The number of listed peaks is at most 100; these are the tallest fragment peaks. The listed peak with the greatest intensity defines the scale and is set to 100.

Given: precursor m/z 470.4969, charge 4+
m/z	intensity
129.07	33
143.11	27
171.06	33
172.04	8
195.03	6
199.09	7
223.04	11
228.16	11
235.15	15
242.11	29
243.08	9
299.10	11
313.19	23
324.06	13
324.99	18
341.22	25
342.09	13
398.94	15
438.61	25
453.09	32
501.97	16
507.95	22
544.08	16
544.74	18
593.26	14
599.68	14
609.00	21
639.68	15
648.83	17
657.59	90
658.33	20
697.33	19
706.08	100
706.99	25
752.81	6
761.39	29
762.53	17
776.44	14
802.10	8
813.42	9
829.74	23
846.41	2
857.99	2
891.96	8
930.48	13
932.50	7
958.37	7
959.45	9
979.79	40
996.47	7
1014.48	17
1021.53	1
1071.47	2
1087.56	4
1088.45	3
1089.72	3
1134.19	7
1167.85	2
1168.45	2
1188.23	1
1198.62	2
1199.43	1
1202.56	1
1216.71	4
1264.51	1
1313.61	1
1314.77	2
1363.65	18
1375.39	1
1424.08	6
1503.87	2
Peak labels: {"y9": 958.37, "y10": 1087.56, "y10^2": 544.74, "y11": 1216.71, "y11^2": 609.00, "y12": 1313.61, "y12^2": 657.59, "y12^3": 438.61, "y13^2": 706.08, "b2": 171.06, "b3": 242.11, "b4": 341.22, "b5^2": 235.15, "y1-H2O": 129.07, "b17-H2O^2": 857.99, "a2": 143.11, "a4": 313.19, "y13-NH3^2 or y13-H2O^2": 697.33, "y10 13C": 1088.45}
Match: VAAVQPPEEGPSRKDGNK
Confidence in the match: probable, 90%
Molecular formula: C79H131N25O28
Calculated monoisotopic mass: 1877.9595 Da
Precursor mass error: -0.6 ppm
Cleavages seen: 8 of 17
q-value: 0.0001
From protein: Eukaryotic translation initiation factor 4B (Eif4b, Q8BGD9)
Protein's organism: Mus musculus
Order not shown by the fragments: V1-A2, G10-K18

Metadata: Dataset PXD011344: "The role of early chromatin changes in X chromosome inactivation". Source organism: Mus musculus. The enzyme used for digestion was trypsin. The fragmentation method was HCD, and the measurements were made on Orbitrap Fusion. Fragment tolerance: 0.5 m/z.